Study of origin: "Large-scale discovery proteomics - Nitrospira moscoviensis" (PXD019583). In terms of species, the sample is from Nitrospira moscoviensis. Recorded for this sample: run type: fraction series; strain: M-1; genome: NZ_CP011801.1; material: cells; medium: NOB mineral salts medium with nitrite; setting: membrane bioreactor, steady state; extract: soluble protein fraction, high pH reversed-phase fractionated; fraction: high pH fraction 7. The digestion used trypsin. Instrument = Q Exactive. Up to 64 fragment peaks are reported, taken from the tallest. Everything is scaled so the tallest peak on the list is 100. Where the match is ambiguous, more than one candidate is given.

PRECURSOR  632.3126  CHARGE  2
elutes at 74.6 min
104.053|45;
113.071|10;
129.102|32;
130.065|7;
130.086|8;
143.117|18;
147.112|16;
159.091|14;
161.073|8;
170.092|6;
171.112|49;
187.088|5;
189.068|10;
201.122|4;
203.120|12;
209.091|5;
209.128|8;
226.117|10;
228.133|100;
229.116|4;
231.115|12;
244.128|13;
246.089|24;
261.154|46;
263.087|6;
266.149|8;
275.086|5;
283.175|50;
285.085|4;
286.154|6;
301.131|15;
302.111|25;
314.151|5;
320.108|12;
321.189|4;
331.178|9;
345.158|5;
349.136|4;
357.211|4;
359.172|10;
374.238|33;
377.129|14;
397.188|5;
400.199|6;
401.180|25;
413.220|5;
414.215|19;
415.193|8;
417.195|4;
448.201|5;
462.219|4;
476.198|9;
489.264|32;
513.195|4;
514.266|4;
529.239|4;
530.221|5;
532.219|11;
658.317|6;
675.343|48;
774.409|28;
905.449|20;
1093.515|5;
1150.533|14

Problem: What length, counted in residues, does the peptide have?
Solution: The peptide has 11 residues.

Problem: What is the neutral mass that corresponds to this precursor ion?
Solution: The calculation (m/z − 1.00728) × 2 returns 1262.611 Da.

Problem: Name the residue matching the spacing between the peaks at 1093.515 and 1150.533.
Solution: It works out to 57.018, which fits glycine (G) (residue mass 57.021).

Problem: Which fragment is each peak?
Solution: 147.112 [y1 +K], 261.154 [y2 +N], 374.238 [y3 +L], 489.264 [y4 +D], 675.343 [y5 +W], 774.409 [y6 +V], 905.449 [y7 +M], 1093.515 [y9 +GM], 1150.533 [y10 +G], 171.112 [b2 +LG], 228.133 [b3 +G], 359.172 [b4 +M], 129.102 [y1-H2O], 130.086 [y1-NH3], 244.128 [y2-NH3], 357.211 [y3-NH3], 658.317 [y5-NH3], 143.117 [a2], 331.178 [a4], 161.073 [internal GM-CO], 189.068 [internal GM], 201.122 [internal DL-CO], 203.120 [internal MV-CO], 229.116 [internal DL], 231.115 [internal MV], 246.089 [internal GGM], 263.087 [internal MM], 286.154 [internal VW], 302.111 [internal WD], 320.108 [internal GMM], 377.129 [internal GGMM], 401.180 [internal VWD], 415.193 [internal WDL], 417.195 [internal MVW], 514.266 [internal VWDL], 529.239 [internal WDLN], 532.219 [internal MVWD], 104.053 [imm M], 159.091 [imm W]

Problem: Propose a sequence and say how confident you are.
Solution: LGGMMVWDLNK (confident, 99%)

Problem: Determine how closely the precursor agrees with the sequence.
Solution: Error -3.6 ppm vs. calculated m/z 632.3149.

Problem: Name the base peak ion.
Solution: The peak at m/z 228.133 is assigned to b3, which represents the first 3 residues (LGG), charge 1+.

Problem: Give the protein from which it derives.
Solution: Putative Nitrite oxidoreductase, alpha subunit (NITMOv2_4033, A0A0K2GIJ5), residues 429 to 439 (other genes whose proteins hold it: 4).

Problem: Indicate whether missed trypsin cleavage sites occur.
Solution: No.